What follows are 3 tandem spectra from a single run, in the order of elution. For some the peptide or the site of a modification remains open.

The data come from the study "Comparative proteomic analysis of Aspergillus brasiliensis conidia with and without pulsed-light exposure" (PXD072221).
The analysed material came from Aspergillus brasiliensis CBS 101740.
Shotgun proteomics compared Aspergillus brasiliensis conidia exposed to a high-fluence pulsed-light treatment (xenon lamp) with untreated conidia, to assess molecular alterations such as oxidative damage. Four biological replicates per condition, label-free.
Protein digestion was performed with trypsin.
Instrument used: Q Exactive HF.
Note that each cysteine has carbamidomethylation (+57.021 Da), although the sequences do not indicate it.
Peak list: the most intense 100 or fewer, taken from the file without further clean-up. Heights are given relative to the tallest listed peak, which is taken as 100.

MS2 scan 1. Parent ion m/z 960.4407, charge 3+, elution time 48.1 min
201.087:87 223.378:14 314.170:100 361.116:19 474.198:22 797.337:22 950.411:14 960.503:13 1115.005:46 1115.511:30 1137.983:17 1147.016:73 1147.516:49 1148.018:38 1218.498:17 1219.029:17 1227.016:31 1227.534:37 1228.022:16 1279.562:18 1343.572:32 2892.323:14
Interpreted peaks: b3+ 314.170, b2+ 201.087, y23++ 1147.016, y23++ isotope 1147.516, y23++ 2nd isotope 1148.018, y14+ 1343.572, y24++ 1227.016, y8+ 797.337, y24-NH3++ 1218.498
Candidates, best first:
1. AEIICPASDISEHISTAGTEGSGTSNM(+15.99)K - about even, 60%
Observed mass: 2878.300 Da

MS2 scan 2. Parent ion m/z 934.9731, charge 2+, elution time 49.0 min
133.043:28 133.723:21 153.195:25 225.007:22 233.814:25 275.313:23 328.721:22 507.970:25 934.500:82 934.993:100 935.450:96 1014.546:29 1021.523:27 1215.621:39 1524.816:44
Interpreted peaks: y14+ 1524.816, y11+ 1215.621, y9+ 1014.546, imm C(cam) 133.043, b10-H2O+ 1021.523
Candidates, best first:
1. SPCPVLNSLANHGYIAR - about even, 60%
Observed mass: 1867.932 Da

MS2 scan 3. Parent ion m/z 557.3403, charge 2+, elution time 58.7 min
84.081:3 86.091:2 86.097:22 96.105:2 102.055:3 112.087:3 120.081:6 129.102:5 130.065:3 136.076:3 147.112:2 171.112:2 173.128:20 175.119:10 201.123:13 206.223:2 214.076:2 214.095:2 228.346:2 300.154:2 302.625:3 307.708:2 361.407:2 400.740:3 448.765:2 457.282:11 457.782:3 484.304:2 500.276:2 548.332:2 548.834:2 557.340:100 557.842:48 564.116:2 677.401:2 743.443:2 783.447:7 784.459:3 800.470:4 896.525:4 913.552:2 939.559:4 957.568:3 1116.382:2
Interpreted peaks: precursor++ 557.340, precursor++ isotope 557.842, imm L/I 86.097, a2+ 173.128, b2+ 201.123, y8++ 457.282, y1+ 175.119, y8-NH3+ 896.525, y7+ 800.470, b9+ 939.559, y7++ 400.740, y8++ isotope 457.782, imm E 102.055, imm R-NH3 112.087, b5+ 500.276, precursor-H2O++ 548.332, int IG 171.112, y4-NH3+ 484.304, int IGE 300.154, y6+ 743.443, y8-NH3++ 448.765, precursor-H2O++ isotope 548.834, y8+ 913.552, y5++ 307.708
Candidates, best first:
1. SIIGELLGRR - almost certain, 99%
Modifications: none | Calculated monoisotopic mass: 1112.6666 Da | Intensity explained: 83% | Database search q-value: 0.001 | Observed mass: 1112.666 Da | Order taken from the database: S1-I2, L6-R9